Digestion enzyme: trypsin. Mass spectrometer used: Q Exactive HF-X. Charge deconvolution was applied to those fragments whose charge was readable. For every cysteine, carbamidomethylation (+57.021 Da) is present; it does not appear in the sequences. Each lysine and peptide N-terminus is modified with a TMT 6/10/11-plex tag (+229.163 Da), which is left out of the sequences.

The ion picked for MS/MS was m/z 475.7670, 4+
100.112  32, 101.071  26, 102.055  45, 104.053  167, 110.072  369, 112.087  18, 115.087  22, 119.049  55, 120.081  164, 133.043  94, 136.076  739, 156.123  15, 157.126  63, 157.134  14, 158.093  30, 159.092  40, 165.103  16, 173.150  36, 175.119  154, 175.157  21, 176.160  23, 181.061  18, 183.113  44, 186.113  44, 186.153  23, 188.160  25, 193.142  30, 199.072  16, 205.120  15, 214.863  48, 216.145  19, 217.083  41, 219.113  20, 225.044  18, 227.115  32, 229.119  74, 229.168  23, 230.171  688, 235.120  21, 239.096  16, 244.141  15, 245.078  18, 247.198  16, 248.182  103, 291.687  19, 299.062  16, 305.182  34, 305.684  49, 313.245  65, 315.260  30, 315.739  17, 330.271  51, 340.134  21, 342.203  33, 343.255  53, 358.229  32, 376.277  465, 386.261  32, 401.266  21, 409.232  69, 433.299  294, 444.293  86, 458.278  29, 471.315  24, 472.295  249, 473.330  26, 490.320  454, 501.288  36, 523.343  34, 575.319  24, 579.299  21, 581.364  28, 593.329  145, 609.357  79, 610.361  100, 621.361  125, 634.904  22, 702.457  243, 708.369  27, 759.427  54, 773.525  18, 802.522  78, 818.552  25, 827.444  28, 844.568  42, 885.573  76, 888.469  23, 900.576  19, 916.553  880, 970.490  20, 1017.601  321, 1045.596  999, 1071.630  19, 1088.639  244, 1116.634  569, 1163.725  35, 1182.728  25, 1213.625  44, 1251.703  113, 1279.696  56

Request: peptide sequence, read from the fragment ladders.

Neutral precursor mass: 1899.039 Da, from m/z 475.7670 at charge 4+.

From the C-terminus, the y series, with water plus one proton (19.018) as its origin:
y1 376.277: +357.259 = K(+229.16)
y2 490.320: +114.043 = N
y3 621.361: +131.041 = M
Gap between the last y ion and the whole peptide (MH+): 1278.69 = a gap, left open

The b ions, taken from the N-terminus, build up from a proton (1.007):
b2 702.457: +701.450 = a gap (could be D + K(+229.16), after taking off the terminal +229.16, in either order)
b4 916.553: +214.096 = a gap (could be D + V, in either order)
b5 1045.596: +129.043 = E
b6 1116.634: +71.038 = A
b7 1279.696: +163.062 = Y
Remainder from the last b ion to MH+ minus water: 602.34 = a gap, left open

These singly charged ions give only part of the sequence: {701.450}{214.096}EAYMNK.

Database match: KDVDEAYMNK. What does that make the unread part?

The gap of 701.450 is [TMT6plex]-K[TMT6plex]D, calculated 701.448.
The gap of 214.096 is VD, calculated 214.095.
The whole peptide comes to 1899.038 Da, against 1899.039 measured.

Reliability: 99%
What each peak is: Imm-E at 102.06 | Imm-M at 104.05 | Imm-Y at 136.08 | int(DE-28) at 217.08 | cleaved tag at 230.17 | int(DE) at 245.08 | y(1) at 376.28 | b(3)^2 at 401.27 | y(2) at 490.32 | y(3) at 621.36 | b(2) at 702.46 | a(3) at 773.53 | b(4) at 916.55 | a(5) at 1017.60 | b(5) at 1045.60 | a(6) at 1088.64 | b(6) at 1116.63 | a(7) at 1251.70 | b(7) at 1279.70